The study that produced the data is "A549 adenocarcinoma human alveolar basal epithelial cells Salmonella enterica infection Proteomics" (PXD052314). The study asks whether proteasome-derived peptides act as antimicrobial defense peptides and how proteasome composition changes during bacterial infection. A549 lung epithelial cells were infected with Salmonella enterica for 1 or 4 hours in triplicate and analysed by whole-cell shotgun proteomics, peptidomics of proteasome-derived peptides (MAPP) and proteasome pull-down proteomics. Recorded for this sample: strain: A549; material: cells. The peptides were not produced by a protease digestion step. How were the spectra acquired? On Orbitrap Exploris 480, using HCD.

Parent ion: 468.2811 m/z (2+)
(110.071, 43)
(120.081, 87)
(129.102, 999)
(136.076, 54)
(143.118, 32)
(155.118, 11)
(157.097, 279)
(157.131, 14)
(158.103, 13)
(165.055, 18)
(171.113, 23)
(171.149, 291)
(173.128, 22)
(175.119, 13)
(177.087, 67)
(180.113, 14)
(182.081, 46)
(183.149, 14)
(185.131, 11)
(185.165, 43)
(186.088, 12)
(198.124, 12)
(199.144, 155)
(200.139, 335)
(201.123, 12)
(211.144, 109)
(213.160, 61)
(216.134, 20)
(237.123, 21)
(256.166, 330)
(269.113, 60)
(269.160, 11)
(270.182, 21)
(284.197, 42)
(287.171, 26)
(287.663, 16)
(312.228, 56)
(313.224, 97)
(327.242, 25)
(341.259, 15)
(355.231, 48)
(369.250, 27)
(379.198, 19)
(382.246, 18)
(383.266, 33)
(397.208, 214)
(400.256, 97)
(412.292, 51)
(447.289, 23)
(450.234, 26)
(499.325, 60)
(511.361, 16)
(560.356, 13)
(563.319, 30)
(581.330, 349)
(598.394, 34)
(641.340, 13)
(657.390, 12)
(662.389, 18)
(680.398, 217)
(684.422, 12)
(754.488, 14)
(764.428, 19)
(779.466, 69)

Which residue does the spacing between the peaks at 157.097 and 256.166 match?
The interval measures 99.069 and matches valine (V), residue mass 99.068.

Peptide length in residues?
9 amino acid residues.

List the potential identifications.
GVVVLAKSY
Certainty: 0.99

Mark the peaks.
m/z 129.102: a2
m/z 581.330: y5
m/z 200.139: int AK
m/z 256.166: b3
m/z 171.149: int VV-CO
m/z 157.097: b2
m/z 680.398: y6
m/z 397.208: y3
m/z 199.144: int VV
m/z 313.224: int LAK
m/z 400.256: int LAKS
m/z 779.466: y7
m/z 213.160: int VL
m/z 269.113: y2
m/z 312.228: int VVL
m/z 136.076: imm Y
m/z 412.292: int VLAK
m/z 355.231: b4
m/z 182.081: y1
m/z 185.165: int VL-CO
m/z 284.197: int VLA
m/z 383.266: int VVLA
m/z 563.319: y5-H2O
m/z 287.171: int AKS
m/z 450.234: y4-H2O
m/z 327.242: a4
m/z 216.134: int KS
m/z 379.198: y3-H2O
m/z 662.389: y6-H2O
m/z 754.488: b8
m/z 198.124: int KS-H2O
m/z 269.160: int AKS-H2O

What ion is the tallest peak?
The signal at m/z 129.102 is annotated a2: the first 2 residues (GV), charge 1+, minus CO.

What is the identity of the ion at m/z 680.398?
Peak m/z 680.398 -> y6: the last 6 residues (VLAKSY), charge 1+.